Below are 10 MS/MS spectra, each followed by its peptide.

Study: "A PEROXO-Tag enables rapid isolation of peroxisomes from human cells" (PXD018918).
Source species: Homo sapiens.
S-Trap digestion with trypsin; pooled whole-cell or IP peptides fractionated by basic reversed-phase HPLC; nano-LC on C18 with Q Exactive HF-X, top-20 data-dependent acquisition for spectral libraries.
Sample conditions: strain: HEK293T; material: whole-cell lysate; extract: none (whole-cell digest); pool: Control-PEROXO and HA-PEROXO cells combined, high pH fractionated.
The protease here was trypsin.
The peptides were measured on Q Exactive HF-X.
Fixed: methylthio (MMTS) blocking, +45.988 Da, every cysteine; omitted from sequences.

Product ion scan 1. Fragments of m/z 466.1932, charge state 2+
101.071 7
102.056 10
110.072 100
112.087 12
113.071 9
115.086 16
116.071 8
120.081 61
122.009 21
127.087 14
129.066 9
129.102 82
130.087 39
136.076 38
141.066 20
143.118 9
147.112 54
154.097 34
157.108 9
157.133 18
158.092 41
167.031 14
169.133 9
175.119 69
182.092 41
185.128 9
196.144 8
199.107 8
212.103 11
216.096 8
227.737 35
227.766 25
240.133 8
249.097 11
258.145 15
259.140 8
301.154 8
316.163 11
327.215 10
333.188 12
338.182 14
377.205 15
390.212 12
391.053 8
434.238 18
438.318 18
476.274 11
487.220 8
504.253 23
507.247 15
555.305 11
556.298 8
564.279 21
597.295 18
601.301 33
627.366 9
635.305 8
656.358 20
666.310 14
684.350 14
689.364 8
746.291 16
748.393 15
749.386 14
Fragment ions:
| m/z | ion |
|---|---|
| 175.119 | y1 |
| 333.188 | y3 |
| 434.238 | y4 |
| 597.295 | y5 |
| 746.291 | y6 |
| 157.108 | y1-H2O |
| 259.140 | y2-NH3 |
| 316.163 | y3-NH3 |
| 158.092 | a2 |
| 112.087 | immonium R-NH3 |
| 136.076 | immonium Y |
Suggested sequence: NACYTGTR
ID confidence: 99%
Theoretical neutral mass: 930.3688 Da | Bond coverage: 5 of 7 | Protein's organism: Homo sapiens

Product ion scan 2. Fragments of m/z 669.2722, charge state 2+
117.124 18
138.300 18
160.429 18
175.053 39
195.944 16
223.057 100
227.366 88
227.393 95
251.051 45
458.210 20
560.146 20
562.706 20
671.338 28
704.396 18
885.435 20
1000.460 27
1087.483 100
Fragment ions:
| m/z | ion |
|---|---|
| 671.338 | y5 |
| 885.435 | y7 |
| 1000.460 | y8 |
| 1087.483 | y9 |
| 251.051 | b2 |
| 223.057 | a2 |
Suggested sequence: TCSDDVVDYFK
ID confidence: 90%
Theoretical neutral mass: 1336.5315 Da | Bond coverage: 4 of 10 | Protein's organism: Homo sapiens

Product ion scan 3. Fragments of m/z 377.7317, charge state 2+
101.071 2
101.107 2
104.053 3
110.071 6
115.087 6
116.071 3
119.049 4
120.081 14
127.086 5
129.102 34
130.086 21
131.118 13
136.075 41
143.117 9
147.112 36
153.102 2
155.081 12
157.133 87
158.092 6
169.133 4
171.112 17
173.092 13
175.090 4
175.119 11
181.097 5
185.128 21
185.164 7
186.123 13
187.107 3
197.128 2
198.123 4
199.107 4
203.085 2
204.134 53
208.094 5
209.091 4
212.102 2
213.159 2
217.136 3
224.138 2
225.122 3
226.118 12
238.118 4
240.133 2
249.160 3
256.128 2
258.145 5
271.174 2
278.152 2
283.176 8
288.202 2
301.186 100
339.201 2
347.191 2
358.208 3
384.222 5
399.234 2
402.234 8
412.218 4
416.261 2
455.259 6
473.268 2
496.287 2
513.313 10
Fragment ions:
| m/z | ion |
|---|---|
| 175.119 | y1 |
| 288.202 | y2 |
| 416.261 | y4 |
| 513.313 | y5 |
| 185.128 | b2 |
| 339.201 | b4 |
| 158.092 | y1-NH3 |
| 271.174 | y2-NH3 |
| 399.234 | y4-NH3 |
| 496.287 | y5-NH3 |
| 224.138 | b3-H2O |
| 157.133 | a2 |
| 212.102 | int(GPG) |
| 226.118 | int(AGP) |
Suggested sequence: LAGPGALR
ID confidence: 95%
Theoretical neutral mass: 753.4497 Da | Bond coverage: 5 of 7 | Protein's organism: Homo sapiens

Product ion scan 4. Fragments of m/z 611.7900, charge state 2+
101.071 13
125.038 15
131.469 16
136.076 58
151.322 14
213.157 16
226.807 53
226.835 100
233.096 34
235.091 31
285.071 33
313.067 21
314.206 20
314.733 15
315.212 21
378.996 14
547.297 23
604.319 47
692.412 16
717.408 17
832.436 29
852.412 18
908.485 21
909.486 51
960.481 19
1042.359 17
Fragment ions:
| m/z | ion |
|---|---|
| 547.297 | y5 |
| 604.319 | y6 |
| 717.408 | y7 |
| 832.436 | y8 |
| 960.481 | y9 |
| 235.091 | a2 |
| 101.071 | immonium Q |
Suggested sequence: LCQDLGPGAFR
ID confidence: 99%
Theoretical neutral mass: 1221.5634 Da | Bond coverage: 5 of 10 | Protein's organism: Homo sapiens

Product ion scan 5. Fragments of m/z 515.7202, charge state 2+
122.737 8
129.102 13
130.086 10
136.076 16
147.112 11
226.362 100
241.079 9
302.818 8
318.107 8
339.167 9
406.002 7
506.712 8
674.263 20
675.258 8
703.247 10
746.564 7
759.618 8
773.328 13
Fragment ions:
| m/z | ion |
|---|---|
| 147.112 | y1 |
| 674.263 | y5 |
| 773.328 | y6 |
| 129.102 | y1-H2O |
| 130.086 | y1-NH3 |
| 241.079 | b2-NH3 |
| 339.167 | b3-H2O |
| 703.247 | b6-H2O |
| 506.712 | prec-H2O++ |
| 136.076 | immonium Y |
Suggested sequence: QEVCQSYK
ID confidence: 90%
Theoretical neutral mass: 1029.4260 Da | Bond coverage: 3 of 7 | Protein's organism: Homo sapiens

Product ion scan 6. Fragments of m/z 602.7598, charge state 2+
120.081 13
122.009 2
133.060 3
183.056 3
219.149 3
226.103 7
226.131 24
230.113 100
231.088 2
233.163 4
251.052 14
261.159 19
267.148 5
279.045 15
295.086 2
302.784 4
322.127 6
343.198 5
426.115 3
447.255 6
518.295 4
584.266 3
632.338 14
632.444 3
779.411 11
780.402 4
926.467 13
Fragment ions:
| m/z | ion |
|---|---|
| 447.255 | y5 |
| 518.295 | y6 |
| 632.338 | y7 |
| 779.411 | y8 |
| 926.467 | y9 |
| 279.045 | b2 |
| 426.115 | b3 |
| 122.009 | a1 |
| 251.052 | a2 |
| 120.081 | immonium F |
Suggested sequence: CEFFNAGGSVK
ID confidence: 99%
Theoretical neutral mass: 1203.5053 Da | Bond coverage: 5 of 10 | Protein's organism: Homo sapiens

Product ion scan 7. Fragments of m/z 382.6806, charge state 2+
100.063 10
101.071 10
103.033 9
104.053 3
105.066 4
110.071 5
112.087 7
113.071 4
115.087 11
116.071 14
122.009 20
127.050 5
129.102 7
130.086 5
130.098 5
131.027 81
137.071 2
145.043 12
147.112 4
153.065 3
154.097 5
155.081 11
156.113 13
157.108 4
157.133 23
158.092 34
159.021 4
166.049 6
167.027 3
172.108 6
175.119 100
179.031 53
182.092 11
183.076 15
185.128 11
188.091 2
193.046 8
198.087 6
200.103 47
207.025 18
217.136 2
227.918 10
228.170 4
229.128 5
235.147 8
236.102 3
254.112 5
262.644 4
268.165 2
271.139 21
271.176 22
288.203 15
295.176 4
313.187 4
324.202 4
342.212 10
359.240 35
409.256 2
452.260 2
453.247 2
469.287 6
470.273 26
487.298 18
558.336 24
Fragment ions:
| m/z | ion |
|---|---|
| 175.119 | y1 |
| 288.203 | y2 |
| 359.240 | y3 |
| 487.298 | y4 |
| 558.336 | y5 |
| 207.025 | b2 |
| 157.108 | y1-H2O |
| 158.092 | y1-NH3 |
| 271.176 | y2-NH3 |
| 342.212 | y3-NH3 |
| 469.287 | y4-H2O |
| 470.273 | y4-NH3 |
| 179.031 | a2 |
| 157.133 | int(AL-CO) |
| 172.108 | int(AQ-CO) |
| 185.128 | int(AL) |
| 200.103 | int(AQ) |
| 271.139 | int(AQA) |
| 313.187 | int(QAL) |
| 101.071 | immonium Q |
| 112.087 | immonium R-NH3 |
Suggested sequence: GCAQALR
ID confidence: 98%
Theoretical neutral mass: 763.3469 Da | Bond coverage: 5 of 6 | Protein's organism: Homo sapiens

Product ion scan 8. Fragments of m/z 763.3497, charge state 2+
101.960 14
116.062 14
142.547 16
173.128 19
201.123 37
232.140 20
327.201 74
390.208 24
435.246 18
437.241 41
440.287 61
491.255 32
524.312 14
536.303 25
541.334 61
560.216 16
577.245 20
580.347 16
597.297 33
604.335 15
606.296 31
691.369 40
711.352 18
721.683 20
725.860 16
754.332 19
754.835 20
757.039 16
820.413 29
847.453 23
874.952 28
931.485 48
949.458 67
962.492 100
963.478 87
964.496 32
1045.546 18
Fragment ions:
| m/z | ion |
|---|---|
| 232.140 | y2 |
| 390.208 | y4 |
| 491.255 | y5 |
| 604.335 | y6 |
| 691.369 | y7 |
| 820.413 | y8 |
| 949.458 | y9 |
| 201.123 | b2 |
| 577.245 | b5 |
| 560.216 | b5-NH3 |
| 173.128 | a2 |
| 754.835 | prec-NH3++ |
Suggested sequence: SLCNLEESITSAGR
ID confidence: 99%
Theoretical neutral mass: 1524.6912 Da | Bond coverage: 8 of 13 | Protein's organism: Homo sapiens

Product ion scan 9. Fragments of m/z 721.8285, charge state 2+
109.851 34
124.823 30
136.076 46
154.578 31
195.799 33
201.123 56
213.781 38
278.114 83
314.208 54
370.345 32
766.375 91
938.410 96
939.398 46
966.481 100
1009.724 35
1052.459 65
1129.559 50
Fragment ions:
| m/z | ion |
|---|---|
| 938.410 | y8 |
| 1052.459 | y9 |
| 278.114 | b2 |
| 136.076 | immonium Y |
Suggested sequence: YNINPVSMDICK
ID confidence: 90%
Theoretical neutral mass: 1441.6404 Da | Bond coverage: 3 of 11 | Protein's organism: Homo sapiens

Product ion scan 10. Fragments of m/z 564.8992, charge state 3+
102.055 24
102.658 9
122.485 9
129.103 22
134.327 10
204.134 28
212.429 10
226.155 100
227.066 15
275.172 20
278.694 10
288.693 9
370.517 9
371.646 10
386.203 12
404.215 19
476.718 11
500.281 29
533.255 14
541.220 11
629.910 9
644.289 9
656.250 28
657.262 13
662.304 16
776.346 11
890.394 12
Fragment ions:
| m/z | ion |
|---|---|
| 204.134 | y2 |
| 275.172 | y3 |
| 404.215 | y4 |
| 533.255 | y5 |
| 662.304 | y6 |
| 776.346 | y7 |
| 890.394 | y9 |
| 129.103 | y1-H2O |
| 386.203 | y4-H2O |
| 644.289 | y6-H2O |
| 227.066 | b2-H2O |
| 541.220 | b5-H2O |
| 656.250 | b6-H2O |
| 102.055 | a1 |
Suggested sequence: EDGKEDEGGNEEEAGK
ID confidence: 90%
Theoretical neutral mass: 1691.6758 Da | Bond coverage: 7 of 15 | Protein's organism: Homo sapiens